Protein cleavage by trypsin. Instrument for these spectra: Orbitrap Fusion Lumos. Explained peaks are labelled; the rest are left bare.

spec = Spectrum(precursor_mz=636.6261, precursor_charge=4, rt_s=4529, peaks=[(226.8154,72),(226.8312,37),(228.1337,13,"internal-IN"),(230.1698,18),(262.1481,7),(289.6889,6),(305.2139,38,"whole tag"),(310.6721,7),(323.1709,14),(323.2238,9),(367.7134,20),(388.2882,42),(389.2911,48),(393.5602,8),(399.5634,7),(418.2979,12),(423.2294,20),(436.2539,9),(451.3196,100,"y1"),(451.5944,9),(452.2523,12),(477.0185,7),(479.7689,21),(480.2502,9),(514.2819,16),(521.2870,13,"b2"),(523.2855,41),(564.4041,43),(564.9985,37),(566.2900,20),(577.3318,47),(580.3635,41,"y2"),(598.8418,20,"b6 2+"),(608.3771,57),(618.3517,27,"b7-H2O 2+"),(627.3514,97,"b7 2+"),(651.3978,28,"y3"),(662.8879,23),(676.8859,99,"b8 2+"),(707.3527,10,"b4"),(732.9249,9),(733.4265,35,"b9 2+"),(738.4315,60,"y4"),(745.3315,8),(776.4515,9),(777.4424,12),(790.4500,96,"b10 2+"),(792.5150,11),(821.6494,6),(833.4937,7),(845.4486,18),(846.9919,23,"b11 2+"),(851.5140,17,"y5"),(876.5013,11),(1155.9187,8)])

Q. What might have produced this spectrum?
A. [+304.2071]-TDAN[+0.9840]GK[+304.2071]GVINILSAEK[+304.2071]
Chance of being right: 0.98

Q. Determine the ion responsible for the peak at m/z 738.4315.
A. m/z 738.4315 is due to y4, that is, the last 4 residues (SAEK), charge 1+.

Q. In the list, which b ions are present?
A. b2, b4, b6, b7, b8, b9, b10 and b11.